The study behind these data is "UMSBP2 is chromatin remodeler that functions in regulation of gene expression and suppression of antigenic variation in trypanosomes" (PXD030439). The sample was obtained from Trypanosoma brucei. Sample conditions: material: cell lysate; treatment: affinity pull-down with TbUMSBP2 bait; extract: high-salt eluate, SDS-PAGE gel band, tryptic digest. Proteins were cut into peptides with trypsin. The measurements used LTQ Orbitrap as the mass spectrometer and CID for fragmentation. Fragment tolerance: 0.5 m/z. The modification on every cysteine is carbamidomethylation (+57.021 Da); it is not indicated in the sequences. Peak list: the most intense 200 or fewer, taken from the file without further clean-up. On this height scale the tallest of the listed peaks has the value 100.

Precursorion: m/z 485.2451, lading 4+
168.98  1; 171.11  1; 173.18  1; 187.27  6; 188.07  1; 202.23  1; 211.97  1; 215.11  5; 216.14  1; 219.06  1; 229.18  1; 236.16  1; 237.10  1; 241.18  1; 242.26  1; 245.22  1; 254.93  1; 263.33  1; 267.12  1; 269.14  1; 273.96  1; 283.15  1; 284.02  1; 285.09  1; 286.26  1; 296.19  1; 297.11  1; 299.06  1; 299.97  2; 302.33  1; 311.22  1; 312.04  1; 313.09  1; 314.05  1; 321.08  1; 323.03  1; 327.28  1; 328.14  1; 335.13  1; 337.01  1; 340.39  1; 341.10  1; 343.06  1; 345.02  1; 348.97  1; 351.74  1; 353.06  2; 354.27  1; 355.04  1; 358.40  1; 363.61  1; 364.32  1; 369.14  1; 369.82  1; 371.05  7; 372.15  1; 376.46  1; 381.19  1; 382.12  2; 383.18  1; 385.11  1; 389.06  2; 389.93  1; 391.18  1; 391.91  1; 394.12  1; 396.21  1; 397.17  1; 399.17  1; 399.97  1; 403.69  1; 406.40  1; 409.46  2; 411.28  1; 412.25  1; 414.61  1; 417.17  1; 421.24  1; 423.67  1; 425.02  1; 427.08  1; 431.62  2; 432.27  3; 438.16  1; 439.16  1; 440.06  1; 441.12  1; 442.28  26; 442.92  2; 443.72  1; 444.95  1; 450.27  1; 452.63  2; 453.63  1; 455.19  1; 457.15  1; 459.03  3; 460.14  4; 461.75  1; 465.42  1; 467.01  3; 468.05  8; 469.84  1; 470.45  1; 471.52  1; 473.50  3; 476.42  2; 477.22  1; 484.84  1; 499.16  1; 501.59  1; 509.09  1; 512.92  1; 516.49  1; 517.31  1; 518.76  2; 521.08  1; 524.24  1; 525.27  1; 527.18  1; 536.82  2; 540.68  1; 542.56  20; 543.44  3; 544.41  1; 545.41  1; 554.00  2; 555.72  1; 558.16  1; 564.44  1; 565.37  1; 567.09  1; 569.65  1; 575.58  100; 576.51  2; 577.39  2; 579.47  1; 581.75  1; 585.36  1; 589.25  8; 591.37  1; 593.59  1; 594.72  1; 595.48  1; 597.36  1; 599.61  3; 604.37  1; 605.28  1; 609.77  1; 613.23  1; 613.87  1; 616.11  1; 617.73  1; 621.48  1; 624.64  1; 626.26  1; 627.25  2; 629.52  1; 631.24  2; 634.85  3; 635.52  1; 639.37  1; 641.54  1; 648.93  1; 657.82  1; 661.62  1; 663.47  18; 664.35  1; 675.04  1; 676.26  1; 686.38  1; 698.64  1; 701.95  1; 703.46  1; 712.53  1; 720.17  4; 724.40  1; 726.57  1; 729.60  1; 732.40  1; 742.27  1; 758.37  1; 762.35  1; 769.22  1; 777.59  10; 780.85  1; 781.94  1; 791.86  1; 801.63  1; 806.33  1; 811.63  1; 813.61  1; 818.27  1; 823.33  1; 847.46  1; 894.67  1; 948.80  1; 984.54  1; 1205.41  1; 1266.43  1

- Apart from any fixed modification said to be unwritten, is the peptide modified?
  Yes. The peptide carries the following: oxidation on M17.

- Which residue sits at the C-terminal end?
  Residue: arginine (R).

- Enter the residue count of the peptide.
  Residues: 18.

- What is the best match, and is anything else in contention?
  TLVADLGAANHLSSEHM(ox)R
Est. probability: 98%

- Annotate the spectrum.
  a2 187.27; b2 215.11; y3-NH3 442.28; y3 459.03; y15(3+) 542.56; y16(3+) 575.58; y10(2+) 599.61; y11(2+) 634.85; y12(2+) 663.47; y13(2+) 720.17; y14(2+) 777.59